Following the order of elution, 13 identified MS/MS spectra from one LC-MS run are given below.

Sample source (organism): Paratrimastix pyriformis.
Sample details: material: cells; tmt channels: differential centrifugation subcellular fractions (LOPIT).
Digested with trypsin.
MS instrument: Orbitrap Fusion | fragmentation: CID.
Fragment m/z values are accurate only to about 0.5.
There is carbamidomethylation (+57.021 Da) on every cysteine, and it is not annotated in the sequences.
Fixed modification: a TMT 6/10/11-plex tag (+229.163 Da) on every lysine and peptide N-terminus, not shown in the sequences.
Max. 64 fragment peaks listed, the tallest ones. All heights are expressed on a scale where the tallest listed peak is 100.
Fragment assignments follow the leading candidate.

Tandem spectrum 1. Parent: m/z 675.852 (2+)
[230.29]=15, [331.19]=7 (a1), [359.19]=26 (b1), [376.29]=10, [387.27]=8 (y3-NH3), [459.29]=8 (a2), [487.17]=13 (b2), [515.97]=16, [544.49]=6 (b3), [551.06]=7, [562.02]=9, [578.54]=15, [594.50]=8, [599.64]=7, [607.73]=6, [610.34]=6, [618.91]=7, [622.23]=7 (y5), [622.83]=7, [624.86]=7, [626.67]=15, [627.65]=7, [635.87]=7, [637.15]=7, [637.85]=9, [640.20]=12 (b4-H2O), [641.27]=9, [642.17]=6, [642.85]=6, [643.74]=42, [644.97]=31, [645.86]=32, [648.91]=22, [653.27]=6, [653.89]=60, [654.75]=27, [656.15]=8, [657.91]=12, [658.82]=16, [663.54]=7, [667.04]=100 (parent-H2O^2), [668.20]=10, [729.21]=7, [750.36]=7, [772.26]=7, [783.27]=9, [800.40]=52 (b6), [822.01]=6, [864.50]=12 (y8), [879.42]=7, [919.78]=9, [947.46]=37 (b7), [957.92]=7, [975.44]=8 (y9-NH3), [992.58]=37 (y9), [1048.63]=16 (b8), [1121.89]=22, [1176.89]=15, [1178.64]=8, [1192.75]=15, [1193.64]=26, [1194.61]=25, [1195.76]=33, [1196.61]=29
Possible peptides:
#1 EQGNAAFTQR | 99%

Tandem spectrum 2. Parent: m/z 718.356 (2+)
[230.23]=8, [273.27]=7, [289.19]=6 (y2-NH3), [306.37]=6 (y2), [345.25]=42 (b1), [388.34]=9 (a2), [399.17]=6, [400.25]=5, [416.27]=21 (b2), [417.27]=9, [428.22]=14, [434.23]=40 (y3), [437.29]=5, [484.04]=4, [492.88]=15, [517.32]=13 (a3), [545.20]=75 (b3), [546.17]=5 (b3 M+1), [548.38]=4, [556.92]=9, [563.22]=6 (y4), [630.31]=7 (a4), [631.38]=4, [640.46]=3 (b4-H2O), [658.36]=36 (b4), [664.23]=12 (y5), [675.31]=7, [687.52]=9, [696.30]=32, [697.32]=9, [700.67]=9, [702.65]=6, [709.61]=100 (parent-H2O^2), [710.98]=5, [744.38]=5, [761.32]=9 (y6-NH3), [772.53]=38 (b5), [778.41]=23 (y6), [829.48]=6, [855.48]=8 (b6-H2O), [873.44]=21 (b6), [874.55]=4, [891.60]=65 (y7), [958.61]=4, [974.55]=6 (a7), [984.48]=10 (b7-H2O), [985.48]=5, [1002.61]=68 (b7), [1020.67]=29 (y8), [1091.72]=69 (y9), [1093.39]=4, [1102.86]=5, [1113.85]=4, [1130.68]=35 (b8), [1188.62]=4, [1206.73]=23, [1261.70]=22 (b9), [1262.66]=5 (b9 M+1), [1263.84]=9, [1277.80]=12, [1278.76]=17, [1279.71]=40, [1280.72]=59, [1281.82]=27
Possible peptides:
#1 DAELNTEQMR | 99%

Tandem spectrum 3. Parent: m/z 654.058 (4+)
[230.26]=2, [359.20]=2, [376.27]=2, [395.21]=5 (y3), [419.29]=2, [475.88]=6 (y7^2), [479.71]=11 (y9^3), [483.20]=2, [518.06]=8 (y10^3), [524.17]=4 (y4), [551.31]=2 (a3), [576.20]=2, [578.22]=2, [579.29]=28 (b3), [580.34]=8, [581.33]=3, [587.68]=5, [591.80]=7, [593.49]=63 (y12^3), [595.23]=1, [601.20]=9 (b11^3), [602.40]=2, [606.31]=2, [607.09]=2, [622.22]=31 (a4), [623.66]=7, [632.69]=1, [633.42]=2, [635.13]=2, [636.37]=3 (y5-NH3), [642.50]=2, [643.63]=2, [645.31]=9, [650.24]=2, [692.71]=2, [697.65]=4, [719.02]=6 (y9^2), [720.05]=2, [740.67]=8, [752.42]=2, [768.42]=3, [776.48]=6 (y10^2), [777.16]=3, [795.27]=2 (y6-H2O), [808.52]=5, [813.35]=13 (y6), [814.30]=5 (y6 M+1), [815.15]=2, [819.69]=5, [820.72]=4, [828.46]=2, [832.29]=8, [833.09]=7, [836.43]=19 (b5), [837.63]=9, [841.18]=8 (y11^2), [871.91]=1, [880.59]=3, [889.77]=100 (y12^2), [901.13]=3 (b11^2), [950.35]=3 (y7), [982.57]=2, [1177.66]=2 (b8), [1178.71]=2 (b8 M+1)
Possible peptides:
#1 EGYAWPEDKEHCEEYGR | 99%

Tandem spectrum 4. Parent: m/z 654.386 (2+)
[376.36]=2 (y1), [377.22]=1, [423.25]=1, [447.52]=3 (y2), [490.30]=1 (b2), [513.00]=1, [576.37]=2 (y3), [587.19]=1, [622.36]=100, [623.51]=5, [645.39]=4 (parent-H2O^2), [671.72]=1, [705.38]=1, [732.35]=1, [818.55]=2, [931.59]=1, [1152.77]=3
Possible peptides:
#1 M(ox)LLEEAK | 90%

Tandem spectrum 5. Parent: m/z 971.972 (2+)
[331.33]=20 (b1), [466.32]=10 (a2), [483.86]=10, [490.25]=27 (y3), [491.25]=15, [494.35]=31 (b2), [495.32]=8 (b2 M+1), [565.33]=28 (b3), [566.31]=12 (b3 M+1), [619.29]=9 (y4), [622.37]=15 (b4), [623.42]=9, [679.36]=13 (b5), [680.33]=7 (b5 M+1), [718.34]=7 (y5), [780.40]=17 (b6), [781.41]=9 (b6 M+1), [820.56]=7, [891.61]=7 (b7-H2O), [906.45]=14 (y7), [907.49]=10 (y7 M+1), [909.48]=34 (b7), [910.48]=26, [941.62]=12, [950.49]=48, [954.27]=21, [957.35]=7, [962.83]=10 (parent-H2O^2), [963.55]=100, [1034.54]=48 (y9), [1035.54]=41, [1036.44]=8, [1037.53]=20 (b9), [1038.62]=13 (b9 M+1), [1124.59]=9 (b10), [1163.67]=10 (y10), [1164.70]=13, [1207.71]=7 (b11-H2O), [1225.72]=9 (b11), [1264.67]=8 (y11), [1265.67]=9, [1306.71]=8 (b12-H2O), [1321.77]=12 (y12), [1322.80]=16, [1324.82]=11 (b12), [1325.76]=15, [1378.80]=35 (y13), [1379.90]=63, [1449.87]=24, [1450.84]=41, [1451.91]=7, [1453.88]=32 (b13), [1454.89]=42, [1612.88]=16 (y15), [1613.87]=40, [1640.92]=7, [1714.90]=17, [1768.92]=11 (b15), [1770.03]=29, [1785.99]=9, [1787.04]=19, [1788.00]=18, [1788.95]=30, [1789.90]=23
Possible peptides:
#1 TYAGGTEGASTVEWER | 99%

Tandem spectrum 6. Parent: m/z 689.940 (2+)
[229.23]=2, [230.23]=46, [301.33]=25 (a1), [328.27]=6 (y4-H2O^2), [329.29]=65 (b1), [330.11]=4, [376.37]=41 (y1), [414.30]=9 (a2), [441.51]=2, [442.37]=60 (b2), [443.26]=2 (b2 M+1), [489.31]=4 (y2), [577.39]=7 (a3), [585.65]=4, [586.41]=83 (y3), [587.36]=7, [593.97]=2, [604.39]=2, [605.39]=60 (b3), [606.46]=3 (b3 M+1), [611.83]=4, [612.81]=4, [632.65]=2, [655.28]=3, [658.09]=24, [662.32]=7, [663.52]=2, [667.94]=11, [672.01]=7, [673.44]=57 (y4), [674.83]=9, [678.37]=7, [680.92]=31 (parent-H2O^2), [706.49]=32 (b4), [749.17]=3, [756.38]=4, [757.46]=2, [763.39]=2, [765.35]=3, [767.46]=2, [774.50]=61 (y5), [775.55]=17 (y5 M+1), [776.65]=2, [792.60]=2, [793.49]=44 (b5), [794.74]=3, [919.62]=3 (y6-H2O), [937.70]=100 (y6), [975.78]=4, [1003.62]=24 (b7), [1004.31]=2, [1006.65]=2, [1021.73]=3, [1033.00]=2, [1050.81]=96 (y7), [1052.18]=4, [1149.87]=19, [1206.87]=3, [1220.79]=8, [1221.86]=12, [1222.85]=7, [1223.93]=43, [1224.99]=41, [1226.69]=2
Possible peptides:
#1 VIYTSPIK | 99%

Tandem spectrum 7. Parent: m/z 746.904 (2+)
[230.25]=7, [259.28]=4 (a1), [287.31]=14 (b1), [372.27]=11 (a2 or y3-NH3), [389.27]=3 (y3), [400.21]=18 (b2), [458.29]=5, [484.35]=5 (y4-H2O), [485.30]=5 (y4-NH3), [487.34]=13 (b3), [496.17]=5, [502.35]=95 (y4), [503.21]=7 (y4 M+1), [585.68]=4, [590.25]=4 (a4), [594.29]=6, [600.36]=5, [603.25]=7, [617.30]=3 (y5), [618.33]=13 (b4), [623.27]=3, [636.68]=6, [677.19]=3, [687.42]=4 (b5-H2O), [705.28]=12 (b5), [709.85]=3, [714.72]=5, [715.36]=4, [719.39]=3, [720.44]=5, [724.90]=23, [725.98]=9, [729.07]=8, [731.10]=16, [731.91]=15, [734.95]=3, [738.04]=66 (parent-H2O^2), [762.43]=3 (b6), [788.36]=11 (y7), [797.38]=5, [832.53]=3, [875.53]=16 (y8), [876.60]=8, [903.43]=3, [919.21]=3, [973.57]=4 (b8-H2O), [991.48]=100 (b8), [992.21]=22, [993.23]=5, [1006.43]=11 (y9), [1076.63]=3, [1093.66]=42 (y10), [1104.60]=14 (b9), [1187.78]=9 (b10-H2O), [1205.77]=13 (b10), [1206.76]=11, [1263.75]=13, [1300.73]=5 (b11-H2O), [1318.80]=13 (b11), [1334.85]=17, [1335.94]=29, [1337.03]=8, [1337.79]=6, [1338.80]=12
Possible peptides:
#1 GISMSGNDLTLR | 99%

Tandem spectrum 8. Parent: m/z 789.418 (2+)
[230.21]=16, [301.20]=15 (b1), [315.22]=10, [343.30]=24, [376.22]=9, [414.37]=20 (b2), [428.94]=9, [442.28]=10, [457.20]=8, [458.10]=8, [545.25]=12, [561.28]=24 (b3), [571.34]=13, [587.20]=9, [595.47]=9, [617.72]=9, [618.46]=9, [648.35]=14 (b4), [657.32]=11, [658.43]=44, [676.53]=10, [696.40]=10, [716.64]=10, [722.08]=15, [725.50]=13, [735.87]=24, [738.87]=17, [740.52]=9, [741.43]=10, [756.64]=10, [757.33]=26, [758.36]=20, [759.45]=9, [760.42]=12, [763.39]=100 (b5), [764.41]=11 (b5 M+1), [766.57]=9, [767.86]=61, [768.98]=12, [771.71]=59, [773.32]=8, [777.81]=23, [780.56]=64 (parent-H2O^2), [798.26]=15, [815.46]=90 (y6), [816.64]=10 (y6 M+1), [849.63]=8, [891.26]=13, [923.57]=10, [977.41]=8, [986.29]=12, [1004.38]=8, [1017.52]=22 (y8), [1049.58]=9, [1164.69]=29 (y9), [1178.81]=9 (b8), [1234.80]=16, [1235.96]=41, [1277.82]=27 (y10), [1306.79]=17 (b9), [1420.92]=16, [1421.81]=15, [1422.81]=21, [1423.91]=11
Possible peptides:
#1 ALFSDQWTQPR | 99%

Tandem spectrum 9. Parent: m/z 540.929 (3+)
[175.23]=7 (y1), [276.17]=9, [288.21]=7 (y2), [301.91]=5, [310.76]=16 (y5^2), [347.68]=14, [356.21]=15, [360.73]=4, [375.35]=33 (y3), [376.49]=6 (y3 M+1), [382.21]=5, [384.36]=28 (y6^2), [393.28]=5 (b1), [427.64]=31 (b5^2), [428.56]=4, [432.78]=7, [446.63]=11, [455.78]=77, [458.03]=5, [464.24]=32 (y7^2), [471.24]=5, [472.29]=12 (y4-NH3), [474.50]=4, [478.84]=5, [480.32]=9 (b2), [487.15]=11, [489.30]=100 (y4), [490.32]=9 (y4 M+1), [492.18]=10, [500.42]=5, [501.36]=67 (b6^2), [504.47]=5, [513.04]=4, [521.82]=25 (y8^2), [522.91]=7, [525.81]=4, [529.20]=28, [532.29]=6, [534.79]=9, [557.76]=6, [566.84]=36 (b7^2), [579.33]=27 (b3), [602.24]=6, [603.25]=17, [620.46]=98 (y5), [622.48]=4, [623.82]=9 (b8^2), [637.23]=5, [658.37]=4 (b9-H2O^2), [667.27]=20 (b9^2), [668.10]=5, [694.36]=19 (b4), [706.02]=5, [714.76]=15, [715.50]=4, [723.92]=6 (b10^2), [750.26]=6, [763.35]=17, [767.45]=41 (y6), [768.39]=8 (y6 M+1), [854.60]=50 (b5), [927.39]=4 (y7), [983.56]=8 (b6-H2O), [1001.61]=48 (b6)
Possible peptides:
#1 YSVDCFMNSLR | 99%

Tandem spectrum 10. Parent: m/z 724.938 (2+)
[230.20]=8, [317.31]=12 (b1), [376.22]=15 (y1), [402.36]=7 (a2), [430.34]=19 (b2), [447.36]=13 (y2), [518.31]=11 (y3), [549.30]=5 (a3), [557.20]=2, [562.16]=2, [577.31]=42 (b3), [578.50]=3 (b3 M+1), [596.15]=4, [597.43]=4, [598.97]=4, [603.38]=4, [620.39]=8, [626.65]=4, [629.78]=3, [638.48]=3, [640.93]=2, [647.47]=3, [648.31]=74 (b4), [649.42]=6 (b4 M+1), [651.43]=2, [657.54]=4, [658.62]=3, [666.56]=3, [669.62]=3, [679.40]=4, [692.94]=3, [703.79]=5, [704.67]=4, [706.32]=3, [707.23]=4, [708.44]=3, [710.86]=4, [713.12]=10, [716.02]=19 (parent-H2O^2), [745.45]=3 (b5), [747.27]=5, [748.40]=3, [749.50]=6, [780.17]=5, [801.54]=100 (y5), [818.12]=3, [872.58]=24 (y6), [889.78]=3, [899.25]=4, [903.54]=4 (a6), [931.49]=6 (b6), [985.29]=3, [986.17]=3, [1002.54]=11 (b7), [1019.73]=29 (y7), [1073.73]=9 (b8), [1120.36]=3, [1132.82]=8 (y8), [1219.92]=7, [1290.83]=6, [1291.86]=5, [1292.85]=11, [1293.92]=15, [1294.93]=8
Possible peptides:
#1 SIFAPWAAK | 99%

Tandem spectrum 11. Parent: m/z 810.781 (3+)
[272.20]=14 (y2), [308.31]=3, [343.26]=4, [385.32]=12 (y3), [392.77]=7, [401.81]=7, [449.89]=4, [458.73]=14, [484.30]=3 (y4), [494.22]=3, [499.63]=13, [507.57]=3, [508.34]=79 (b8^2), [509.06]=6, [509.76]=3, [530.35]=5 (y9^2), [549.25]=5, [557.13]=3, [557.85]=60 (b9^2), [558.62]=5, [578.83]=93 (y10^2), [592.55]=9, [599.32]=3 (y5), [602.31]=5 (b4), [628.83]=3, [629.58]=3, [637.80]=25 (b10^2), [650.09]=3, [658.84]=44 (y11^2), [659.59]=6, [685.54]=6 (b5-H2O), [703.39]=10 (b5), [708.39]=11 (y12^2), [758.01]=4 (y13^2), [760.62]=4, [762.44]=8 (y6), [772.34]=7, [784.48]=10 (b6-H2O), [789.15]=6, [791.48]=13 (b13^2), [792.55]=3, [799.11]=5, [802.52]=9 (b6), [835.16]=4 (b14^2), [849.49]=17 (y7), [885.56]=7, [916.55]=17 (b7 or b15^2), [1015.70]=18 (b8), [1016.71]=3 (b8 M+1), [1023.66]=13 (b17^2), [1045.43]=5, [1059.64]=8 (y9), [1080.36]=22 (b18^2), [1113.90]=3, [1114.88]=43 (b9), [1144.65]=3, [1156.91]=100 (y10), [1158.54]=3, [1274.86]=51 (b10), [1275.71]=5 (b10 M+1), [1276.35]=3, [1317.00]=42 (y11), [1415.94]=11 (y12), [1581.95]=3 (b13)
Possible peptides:
#1 TASLTVNVVCPPISYDVLPR | 99%

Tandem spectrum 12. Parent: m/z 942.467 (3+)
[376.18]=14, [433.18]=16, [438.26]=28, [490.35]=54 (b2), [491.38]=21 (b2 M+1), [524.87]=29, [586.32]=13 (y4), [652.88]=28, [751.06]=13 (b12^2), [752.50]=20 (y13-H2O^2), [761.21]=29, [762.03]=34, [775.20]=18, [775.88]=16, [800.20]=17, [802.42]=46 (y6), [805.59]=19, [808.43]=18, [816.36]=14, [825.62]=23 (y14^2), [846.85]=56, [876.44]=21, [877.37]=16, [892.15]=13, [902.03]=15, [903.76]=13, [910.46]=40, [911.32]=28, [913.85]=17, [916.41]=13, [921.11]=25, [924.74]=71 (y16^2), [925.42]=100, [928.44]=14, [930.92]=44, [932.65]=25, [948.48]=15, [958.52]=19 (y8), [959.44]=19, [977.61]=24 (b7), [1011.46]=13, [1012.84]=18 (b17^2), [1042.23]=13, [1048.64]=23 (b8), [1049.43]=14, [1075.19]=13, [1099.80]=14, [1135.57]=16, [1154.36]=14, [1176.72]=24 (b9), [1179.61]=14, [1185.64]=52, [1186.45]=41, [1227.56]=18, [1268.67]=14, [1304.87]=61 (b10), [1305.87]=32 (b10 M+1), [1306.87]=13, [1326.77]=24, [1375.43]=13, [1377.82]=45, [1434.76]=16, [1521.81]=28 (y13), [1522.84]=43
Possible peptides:
#1 LFVDAAMAQQPVM(ox)GYGVSEFTYR | 90%

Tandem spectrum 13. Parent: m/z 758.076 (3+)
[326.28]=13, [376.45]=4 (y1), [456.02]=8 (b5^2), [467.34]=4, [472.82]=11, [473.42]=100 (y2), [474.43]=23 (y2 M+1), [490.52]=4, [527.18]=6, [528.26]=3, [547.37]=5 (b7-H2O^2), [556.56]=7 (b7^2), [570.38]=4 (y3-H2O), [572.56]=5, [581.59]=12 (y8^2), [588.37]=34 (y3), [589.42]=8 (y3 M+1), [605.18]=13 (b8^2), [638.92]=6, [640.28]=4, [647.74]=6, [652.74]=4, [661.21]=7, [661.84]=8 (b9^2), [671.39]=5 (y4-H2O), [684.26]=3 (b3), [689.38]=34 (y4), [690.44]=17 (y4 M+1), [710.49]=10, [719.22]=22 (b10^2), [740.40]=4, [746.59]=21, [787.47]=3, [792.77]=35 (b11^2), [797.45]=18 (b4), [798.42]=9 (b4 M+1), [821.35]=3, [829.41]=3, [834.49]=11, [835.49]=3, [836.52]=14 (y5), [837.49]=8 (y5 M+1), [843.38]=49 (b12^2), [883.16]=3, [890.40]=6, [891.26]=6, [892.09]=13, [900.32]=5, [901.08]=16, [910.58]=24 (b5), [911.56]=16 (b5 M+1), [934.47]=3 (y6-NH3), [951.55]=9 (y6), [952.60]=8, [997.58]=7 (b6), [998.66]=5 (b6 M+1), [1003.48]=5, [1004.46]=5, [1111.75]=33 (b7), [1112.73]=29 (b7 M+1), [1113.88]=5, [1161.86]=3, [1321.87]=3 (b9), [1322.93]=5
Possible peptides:
#1 FCFIISNPIDFTDPK | 99%